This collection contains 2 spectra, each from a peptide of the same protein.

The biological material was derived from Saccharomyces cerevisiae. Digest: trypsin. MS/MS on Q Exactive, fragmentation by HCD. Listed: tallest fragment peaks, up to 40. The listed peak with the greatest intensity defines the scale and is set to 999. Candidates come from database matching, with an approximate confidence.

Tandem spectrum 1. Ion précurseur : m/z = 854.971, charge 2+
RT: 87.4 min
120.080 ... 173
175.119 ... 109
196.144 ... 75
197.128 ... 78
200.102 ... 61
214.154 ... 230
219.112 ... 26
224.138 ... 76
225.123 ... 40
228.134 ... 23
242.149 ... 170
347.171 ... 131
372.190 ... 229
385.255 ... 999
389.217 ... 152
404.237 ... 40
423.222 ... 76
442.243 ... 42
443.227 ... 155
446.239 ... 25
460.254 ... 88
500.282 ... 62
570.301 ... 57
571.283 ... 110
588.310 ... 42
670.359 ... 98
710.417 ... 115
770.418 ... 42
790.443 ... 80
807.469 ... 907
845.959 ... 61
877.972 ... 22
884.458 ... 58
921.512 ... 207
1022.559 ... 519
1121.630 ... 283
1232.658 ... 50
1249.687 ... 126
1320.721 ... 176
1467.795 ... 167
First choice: QLFAQVTNPPIDPIR (prob. 0.99)
Fragment matches:
385.255  y3
807.469  y7
1022.559  y9
1121.630  y10
214.154  a2
372.190  b3-NH3
921.512  y8
1320.721  y12
120.080  immonium F
242.149  b2
1467.795  y13
443.227  b4-NH3
389.217  b3
347.171  internal FAQ
1249.687  y11
710.417  y6
571.283  b5-NH3
175.119  y1
670.359  b6-NH3
460.254  b4
790.443  y7-NH3
423.222  internal PPID
224.138  b2-H2O
500.282  y4
200.102  internal AQ
845.959  p-H2O^2
884.458  b8-H2O
570.301  b5-H2O
1232.658  y11-NH3
442.243  b4-H2O
770.418  b7-H2O
588.310  b5
404.237  y7^2
225.123  b2-NH3
219.112  internal FA
446.239  internal FAQV
228.134  internal QV

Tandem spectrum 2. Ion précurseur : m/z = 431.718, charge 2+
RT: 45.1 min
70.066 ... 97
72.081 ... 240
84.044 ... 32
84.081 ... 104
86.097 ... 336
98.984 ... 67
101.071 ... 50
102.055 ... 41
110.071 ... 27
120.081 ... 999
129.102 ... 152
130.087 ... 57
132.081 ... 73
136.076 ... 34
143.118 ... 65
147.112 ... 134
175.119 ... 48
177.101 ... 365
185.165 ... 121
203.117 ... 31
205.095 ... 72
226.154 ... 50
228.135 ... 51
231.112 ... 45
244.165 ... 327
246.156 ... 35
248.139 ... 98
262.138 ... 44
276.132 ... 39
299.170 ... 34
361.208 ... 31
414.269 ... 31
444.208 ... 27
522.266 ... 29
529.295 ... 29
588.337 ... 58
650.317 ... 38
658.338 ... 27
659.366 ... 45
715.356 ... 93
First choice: FGEDGLPK (prob. 0.99)
Fragment matches:
120.081  immonium F
177.101  a2
86.097  immonium L/I
244.165  y2
129.102  y1-H2O
147.112  y1
84.081  immonium K-NH3
70.066  immonium P
715.356  y7
205.095  b2
130.087  y1-NH3
226.154  y2-H2O
102.055  immonium E
84.044  immonium E-H2O
414.269  y4
529.295  y5
658.338  y6

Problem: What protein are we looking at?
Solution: Glutamate synthase [NADH] (GLT1, Q12680).